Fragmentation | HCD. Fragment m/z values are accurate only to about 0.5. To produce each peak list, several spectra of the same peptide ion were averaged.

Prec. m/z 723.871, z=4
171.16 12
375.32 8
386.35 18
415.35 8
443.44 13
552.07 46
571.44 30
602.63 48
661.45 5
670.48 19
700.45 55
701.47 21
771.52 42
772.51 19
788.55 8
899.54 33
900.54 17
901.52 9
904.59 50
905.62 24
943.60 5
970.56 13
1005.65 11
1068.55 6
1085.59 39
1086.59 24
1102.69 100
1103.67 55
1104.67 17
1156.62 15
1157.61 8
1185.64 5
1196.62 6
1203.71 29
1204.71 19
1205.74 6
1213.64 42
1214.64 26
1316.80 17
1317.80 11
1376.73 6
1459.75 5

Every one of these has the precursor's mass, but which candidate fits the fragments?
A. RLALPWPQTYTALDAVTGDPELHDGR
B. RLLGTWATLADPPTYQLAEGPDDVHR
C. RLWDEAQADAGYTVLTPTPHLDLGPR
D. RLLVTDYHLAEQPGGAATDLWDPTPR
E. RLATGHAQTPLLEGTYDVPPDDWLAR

Pick C, RLWDEAQADAGYTVLTPTPHLDLGPR. Matched fragment ions of the b and y series: 2 for A, 3 for B, 19 for C, 4 for D and 2 for E.

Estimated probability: 0.99
Annotation: 1102.69 y10, 1103.67 y10 iso1, 700.45 b5, 904.59 y8, 602.63 y11²⁺, 552.07 y10²⁺, 1213.64 b11, 771.52 b6, 1085.59 b9, 899.54 b7, 571.44 b4, 1203.71 y11, 1214.64 b11 iso1, 1086.59 b9 iso1, 905.62 y8 iso1, 701.47 b5 iso1, 772.51 b6 iso1, 1204.71 y11 iso1, 670.48 y6, 386.35 b6²⁺, 900.54 b7 iso1, 1316.80 y12, 1156.62 b10, 970.56 b8, 1317.80 y12 iso1, 1005.65 y9, 1157.61 b10 iso1, 1196.62 b11-NH3, 1376.73 b12, 1068.55 b9-NH3, 1459.75 b13-H2O